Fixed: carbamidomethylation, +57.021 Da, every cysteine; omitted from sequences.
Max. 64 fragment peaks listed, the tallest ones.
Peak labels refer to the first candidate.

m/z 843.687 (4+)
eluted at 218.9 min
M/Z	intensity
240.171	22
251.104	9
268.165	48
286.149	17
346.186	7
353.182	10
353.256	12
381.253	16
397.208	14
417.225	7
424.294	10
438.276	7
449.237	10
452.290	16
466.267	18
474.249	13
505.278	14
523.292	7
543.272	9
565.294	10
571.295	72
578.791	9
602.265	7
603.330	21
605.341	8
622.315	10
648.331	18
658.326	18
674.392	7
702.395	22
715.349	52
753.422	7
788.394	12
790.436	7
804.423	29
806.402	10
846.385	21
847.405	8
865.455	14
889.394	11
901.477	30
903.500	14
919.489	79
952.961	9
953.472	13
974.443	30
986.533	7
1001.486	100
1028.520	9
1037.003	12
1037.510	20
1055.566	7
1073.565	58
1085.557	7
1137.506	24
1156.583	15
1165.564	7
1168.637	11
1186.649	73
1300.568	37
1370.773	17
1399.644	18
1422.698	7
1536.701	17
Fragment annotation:
| m/z | ion |
|---|---|
| 346.186 | y_4 |
| 417.225 | y_5 +A |
| 474.249 | y_6 +G |
| 571.295 | y_7 +P |
| 286.149 | y_7++ |
| 658.326 | y_8 +S |
| 715.349 | y_9 +G |
| 846.385 | y_10 +M |
| 974.443 | y_12 +GA |
| 1137.506 | y_13 +Y |
| 1300.568 | y_14 +Y |
| 1399.644 | y_15 +V |
| 1536.701 | y_16 +H |
| 952.961 | y_20++ |
| 1001.486 | y_21++ +P |
| 1037.003 | y_22++ +A |
| 268.165 | b_3 +LGP |
| 397.208 | b_4 +E |
| 565.294 | b_6 +PA |
| 622.315 | b_7 +G |
| 806.402 | b_9 +PS |
| 919.489 | b_10 +I |
| 1073.565 | b_12 +PG |
| 1186.649 | b_13 +L |
| 1370.773 | b_15 +LA |
| 788.394 | b_9-H2O |
| 901.477 | b_10-H2O |
| 1055.566 | b_12-H2O |
| 1168.637 | b_13-H2O |
| 240.171 | a_3 |
| 353.182 | int. APPS |
| 381.253 | int. IPGL |
| 452.290 | int. PGLLA |
| 466.267 | int. PPSAL |
| 605.341 | int. PSALHV |
| 1037.510 | y_22++ 13C |
Ranked matches:
  LGPEPAGPSIPGLLAPPSALHVYYGAMGSPGAGGGR - 99%
Modifications: none
Monoisotopic mass: 3370.7132 Da
Intensity explained: 75%
Backbone bonds with an ion: 23 of 35
Protein: Transcription factor SOX-17 (SOX17, Q9H6I2)
Species: Homo sapiens
Neutral mass: 3370.719 Da
Order taken from the database: L1-P3, P5-A6, P8-S9, P11-G12, P17-L20, G25-A26, G33-R36

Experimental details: The sample analysed here came from Homo sapiens. Digestion enzyme: trypsin. The spectra were recorded with HCD fragmentation.